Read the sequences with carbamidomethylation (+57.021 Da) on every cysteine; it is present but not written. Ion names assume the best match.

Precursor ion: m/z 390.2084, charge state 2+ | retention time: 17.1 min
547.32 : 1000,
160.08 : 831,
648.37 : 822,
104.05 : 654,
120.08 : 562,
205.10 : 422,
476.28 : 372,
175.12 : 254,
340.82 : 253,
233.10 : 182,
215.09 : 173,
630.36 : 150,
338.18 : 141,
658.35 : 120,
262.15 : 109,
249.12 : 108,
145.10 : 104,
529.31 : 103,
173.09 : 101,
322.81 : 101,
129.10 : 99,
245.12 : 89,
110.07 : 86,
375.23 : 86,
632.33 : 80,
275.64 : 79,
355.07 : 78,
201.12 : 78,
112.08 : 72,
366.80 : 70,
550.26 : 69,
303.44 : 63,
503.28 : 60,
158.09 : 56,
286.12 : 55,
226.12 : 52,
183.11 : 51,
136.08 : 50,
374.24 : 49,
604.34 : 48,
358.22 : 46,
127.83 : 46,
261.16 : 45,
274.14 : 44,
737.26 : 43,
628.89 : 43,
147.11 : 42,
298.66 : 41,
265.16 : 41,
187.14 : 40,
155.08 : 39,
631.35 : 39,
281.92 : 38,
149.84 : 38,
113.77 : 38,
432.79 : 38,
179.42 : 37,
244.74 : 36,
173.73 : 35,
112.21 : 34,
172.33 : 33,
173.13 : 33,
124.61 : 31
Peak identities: y(5) 547.32 | y(6) 648.37 | Imm-M 104.05 | a(2) 205.10 | y(4) 476.28 | y(1) 175.12 | b(2) 233.10 | b(2)-H2O 215.09 | y(6)-H2O 630.36 | y(2) 262.15 | int TA-CO 145.10 | y(5)-H2O 529.31 | int TA 173.09 | y(2)-NH3 245.12 | y(3) 375.23 | int LS 201.12 | y(1)-NH3 158.09 | b(3)-H2O 286.12 | int LS-H2O 183.11 | int TAT 274.14 | y(5)-H2O++ 265.16 | int TA-H2O 155.08 | int LS-CO 173.13
Match: MTATLSR
Reliability: very strong, 99%
Error: +2.0 ppm
Explained intensity: 57%
Precursor neutral mass: 778.402 Da

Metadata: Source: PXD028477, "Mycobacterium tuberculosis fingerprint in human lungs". The study covers Homo sapiens and Mycobacterium tuberculosis H37Rv. Sample details: material: exhaled breath condensate; extract: total protein, trypsin digest. The digest was prepared with trypsin. Note that the instrument was Q Exactive HF-X.